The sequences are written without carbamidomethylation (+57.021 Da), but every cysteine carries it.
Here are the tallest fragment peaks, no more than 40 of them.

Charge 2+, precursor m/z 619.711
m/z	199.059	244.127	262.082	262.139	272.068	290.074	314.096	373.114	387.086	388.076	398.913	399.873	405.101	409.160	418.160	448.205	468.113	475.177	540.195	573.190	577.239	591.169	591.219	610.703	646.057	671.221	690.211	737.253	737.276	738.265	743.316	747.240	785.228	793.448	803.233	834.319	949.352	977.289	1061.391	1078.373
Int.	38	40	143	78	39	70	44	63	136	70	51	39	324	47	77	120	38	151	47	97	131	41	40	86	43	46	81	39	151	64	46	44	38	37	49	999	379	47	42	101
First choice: CEDPCEGEN[Deamidated]K
Confidence in the match: 99%
Theoretical neutral mass: 1237.4227 Da; Matched intensity: 74%; Precursor neutral mass: 1237.407 Da; Residues the ladder does not order: G7-E8, N9-K10
Peak identities:
- 244.127: y2-18
- 262.082: a2
- 262.139: y2
- 272.068: b2-18
- 290.074: b2
- 373.114: internal DPC
- 405.101: b3
- 409.160: y7-17^2
- 448.205: y4
- 475.177: y8^2
- 573.190: internal PCEGE
- 577.239: y5
- 610.703: p-18^2
- 737.276: y6
- 834.319: y7
- 949.352: y8
- 977.289: b8
- 1061.391: y9-17
- 1078.373: y9

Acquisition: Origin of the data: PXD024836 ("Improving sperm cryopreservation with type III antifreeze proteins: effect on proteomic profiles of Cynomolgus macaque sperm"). Conditions of this sample: organism: Macaca fascicularis; material: sperm. Proteins were cut into peptides with trypsin. Instrument of acquisition: timsTOF Pro.